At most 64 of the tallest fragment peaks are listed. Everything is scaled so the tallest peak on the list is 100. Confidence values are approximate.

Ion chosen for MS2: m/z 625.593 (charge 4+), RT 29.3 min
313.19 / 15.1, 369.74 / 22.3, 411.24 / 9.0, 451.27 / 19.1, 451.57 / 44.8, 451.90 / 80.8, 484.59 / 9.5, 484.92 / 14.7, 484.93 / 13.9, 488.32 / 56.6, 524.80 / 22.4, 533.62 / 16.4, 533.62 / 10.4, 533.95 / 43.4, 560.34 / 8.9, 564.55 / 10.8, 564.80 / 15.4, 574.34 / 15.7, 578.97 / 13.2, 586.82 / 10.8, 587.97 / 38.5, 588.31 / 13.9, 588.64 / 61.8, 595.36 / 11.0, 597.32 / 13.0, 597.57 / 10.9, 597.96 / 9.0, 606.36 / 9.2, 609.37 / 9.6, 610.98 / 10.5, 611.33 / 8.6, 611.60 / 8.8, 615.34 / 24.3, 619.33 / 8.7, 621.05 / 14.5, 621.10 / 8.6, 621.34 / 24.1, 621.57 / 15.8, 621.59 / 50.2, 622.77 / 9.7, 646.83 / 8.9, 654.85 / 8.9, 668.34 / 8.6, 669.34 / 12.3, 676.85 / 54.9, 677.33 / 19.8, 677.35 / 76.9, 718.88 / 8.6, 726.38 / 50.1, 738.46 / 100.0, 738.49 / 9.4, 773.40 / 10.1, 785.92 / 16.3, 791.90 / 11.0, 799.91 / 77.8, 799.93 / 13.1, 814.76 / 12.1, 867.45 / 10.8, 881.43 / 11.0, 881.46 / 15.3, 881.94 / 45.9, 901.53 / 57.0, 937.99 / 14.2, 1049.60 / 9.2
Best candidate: RRPPGREAYPGDVFYLHSRLL
Probability: 90%
Calculated monoisotopic mass: 2498.3295 Da
Matched intensity: 59%
Backbone bonds with an ion: 7 of 20
From protein: ATP synthase F(1) complex subunit alpha, mitochondrial (Atp5f1a, Q03265)
Position in protein: 329-349
Precursor neutral mass: 2498.343 Da
Annotation:
313.19  y5++
369.74  y6++
451.27  y7++
451.57  b12+++
484.59  b13+++
484.92  b13+++ isotope
484.93  b13+++ isotope
488.32  y4
524.80  y8++
533.62  b14+++
574.34  y9++
587.97  b15+++
619.33  b11++
621.34  parent-NH3++++
621.59  parent-NH3++++ isotope
668.34  b12-NH3++
676.85  b12++
677.35  b12++ isotope
726.38  b13++
738.46  y6
799.91  b14++
881.46  y15-H2O++
881.94  y15-NH3++
901.53  y7
937.99  b16++

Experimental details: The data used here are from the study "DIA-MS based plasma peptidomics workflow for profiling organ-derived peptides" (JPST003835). Species of origin: Mus musculus. The study builds a DIA-MS peptidomics workflow for mouse plasma, using organ-derived peptides to make empirical spectral libraries. Peptide extracts from plasma and eleven organs were acquired by DDA and DIA, used to build libraries, and then applied to plasma DIA data. Recorded for this sample: material: liver; extract: endogenous peptide extract. Was there a digestion step? No, the peptides were measured without protease treatment. The mass spectrometer was timsTOF HT.